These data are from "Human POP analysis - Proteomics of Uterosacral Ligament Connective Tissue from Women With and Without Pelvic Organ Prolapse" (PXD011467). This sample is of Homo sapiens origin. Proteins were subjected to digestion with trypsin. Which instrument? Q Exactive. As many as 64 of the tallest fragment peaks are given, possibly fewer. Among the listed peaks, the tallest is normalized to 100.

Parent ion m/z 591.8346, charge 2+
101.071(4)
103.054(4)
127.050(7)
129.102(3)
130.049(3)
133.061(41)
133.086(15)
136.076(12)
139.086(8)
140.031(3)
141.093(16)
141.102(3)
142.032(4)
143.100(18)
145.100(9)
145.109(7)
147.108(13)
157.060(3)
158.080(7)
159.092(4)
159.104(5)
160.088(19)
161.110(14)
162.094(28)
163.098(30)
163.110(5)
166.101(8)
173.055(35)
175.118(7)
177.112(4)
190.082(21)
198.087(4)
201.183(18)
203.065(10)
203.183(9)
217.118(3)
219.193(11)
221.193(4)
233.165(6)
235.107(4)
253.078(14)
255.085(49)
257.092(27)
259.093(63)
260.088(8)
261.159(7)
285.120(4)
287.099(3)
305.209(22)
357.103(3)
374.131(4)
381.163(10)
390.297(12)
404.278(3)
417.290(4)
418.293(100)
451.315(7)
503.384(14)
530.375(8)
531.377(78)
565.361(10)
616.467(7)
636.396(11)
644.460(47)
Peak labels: y1+ +N = 133.061; y2+ +G = 190.082; b1+ +[+304.2054]-L = 418.293; b2+ +L = 531.377; b3+ +L = 644.460; y2-NH3+ = 173.055; y3-H2O+ = 287.099; y4-H2O+ = 374.131; a1+ = 390.297; a2+ = 503.384; a3+ = 616.467; SDG internal = 260.088; tag ion = 305.209
Sequences that fit: {"[+304.2054]-LLLFSDGN": "90%"}
Precursor error: -4.4 ppm
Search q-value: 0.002
Protein match: Collagen alpha-1(VI) chain (COL6A1, P12109)
Organism: Homo sapiens
Neutral mass: 1181.655 Da
Specificity: one end was not made by the enzyme